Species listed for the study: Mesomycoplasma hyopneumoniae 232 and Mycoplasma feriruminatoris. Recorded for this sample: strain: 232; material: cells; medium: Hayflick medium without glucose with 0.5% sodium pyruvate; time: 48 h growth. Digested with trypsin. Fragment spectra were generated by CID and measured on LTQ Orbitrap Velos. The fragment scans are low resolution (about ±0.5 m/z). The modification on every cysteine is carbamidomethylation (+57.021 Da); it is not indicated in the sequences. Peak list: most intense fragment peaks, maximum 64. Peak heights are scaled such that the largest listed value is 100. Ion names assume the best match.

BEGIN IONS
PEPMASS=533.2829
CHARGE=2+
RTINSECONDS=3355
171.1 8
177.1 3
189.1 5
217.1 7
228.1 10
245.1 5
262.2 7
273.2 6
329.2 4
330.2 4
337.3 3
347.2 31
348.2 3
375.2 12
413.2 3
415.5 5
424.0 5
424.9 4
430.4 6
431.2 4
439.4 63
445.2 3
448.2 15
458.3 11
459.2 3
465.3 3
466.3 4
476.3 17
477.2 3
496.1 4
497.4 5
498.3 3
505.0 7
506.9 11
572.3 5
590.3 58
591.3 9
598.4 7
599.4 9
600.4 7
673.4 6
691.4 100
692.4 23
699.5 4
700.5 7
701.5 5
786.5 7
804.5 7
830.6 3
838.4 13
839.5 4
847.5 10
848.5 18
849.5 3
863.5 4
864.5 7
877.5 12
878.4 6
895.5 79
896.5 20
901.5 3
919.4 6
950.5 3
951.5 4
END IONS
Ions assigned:
262.2	y(2) +DK
590.3	y(6)
691.4	y(7) +T
838.4	y(8) +F
895.5	y(9) +G
171.1	b(2) +GL
228.1	b(3) +G
804.5	b(9)
919.4	b(10) +D
245.1	y(2)-NH3
877.5	y(9)-H2O
439.4	y(9)-H2O 2+
786.5	b(9)-H2O
901.5	b(10)-H2O
347.2	a(4)
375.2	y(3) or b(4)
448.2	y(9) 2+ or a(5)
458.3	b(5)-H2O or y(4)-H2O
476.3	y(4) or b(5)
591.3	y(6) isotope
692.4	y(7) isotope
839.5	y(8) isotope
896.5	y(9) isotope
Rank 1: GLGFTGGTIDK (confidence 99%)
PTMs: none
Formula: C47H76N12O16
Calculated mass: 1064.5502 Da
Mass error: +1.0 ppm
Explained intensity: 71%
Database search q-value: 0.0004
Residues the ladder does not order: G1-L2, G6-I9